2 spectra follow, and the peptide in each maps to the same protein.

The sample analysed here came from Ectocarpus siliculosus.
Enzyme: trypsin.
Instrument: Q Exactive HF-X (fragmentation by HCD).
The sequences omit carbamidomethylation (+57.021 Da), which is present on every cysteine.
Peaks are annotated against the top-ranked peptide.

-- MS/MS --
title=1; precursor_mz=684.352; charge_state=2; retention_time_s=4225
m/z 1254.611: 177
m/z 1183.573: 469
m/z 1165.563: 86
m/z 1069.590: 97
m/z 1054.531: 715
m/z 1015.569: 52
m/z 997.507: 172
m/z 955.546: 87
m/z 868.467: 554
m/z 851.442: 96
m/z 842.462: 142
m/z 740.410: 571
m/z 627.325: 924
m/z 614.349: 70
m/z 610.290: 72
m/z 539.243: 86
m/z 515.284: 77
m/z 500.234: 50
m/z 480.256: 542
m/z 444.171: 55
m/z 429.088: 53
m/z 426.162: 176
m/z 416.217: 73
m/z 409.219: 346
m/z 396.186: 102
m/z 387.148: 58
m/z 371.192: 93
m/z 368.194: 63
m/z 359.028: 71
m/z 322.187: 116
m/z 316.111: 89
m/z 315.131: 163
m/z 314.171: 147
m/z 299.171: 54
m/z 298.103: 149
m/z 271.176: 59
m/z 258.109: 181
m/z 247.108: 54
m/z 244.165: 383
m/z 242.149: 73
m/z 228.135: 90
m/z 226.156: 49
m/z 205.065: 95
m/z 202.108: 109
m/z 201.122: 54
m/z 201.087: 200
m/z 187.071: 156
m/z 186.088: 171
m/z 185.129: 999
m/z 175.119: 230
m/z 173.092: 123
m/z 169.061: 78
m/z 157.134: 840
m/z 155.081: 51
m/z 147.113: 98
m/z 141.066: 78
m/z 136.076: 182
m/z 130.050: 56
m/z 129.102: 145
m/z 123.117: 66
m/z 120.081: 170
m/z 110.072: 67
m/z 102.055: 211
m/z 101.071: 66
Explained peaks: imm Q at 101.071; imm E at 102.055; imm F at 120.081; a2 at 157.134; internal EG-H2O at 169.061; internal AE-CO at 173.092; y1 at 175.119; b2 at 185.129; internal EG at 187.071; internal AE at 201.087; internal QL at 242.149; internal EQ at 258.109; internal EGE-H2O at 298.103; b3 at 314.171; internal GEQ at 315.131; internal EGE at 316.111; y2 at 322.187; b4 at 371.192; internal AEGE at 387.148; y3 at 409.219; internal EGEQ at 444.171; y4 at 480.256; b5 at 500.234; y5 at 627.325; y6 at 740.410; y7-NH3 at 851.442; y7 at 868.467; y8 at 997.507; y9 at 1054.531; y10-H2O at 1165.563; y10 at 1183.573; y11 at 1254.611
Candidates:
- LAEGEQLFASFR, 99%
Apparently also in the isolation window: GGALNLDIVVGDPK (2+), giving y1 at 147.113; b3 at 186.088; y2 at 244.165; b4 at 299.171; y4 at 416.217; y5 at 515.284; y6 at 614.349; y8 at 842.462; y9 at 955.546; y10 at 1069.590

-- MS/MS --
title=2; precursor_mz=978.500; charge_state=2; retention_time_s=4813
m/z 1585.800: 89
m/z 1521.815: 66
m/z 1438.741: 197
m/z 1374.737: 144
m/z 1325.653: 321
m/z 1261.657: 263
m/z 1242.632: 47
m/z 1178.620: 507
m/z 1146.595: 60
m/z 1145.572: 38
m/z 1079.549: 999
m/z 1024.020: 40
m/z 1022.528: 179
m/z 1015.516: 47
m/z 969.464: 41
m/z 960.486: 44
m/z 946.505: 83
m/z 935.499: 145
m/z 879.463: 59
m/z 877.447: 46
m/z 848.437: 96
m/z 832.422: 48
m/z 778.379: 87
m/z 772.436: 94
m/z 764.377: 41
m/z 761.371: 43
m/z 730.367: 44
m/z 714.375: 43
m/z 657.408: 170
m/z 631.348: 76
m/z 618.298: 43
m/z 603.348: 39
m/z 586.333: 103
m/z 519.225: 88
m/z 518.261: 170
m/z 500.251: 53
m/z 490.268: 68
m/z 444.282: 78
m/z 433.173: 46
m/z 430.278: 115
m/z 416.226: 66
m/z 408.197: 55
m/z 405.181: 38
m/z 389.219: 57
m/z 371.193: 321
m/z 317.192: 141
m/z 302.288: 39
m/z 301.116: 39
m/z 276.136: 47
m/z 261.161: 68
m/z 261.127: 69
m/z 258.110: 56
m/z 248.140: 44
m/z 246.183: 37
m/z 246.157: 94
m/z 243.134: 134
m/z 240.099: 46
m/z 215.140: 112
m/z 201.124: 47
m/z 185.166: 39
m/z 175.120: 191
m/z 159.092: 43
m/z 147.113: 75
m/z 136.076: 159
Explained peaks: imm Y at 136.076; y1 at 175.120; a2 at 215.140; internal EQ-H2O at 240.099; b2 at 243.134; y2 at 246.157; internal QF-CO at 248.140; internal EQ at 258.110; internal LM[+15.9949] at 261.127; internal FL at 261.161; internal QF at 276.136; y3 at 317.192; b3 at 371.193; internal QFL at 389.219; internal EQF at 405.181; internal FLM[+15.9949] at 408.197; y4 at 430.278; a4 at 490.268; b4-H2O at 500.251; b4 at 518.261; a5 at 603.348; b5 at 631.348; y6 at 657.408; y7 at 772.436; b6 at 778.379; y15-H2O^2 at 848.437; b7 at 877.447; y8 at 935.499; p-CH4SO^2 at 946.505; y9 at 1022.528; y10 at 1079.549; y11 at 1178.620; y12-CH4SO at 1261.657; y12 at 1325.653; y13-CH4SO at 1374.737; y13 at 1438.741; y14-CH4SO at 1521.815; y14 at 1585.800
Candidates:
- LEQFLM[+15.9949]VGSYDQVLAAR, 99%

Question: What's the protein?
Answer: CSN8/PSMD8/EIF3K domain-containing protein (Esi_0074_0060, D8LSK6).

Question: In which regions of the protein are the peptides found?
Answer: LAEGEQLFASFR (4-15), LEQFLMVGSYDQVLAAR (147-163).

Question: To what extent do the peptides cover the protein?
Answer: 29 of 266 residues (11%).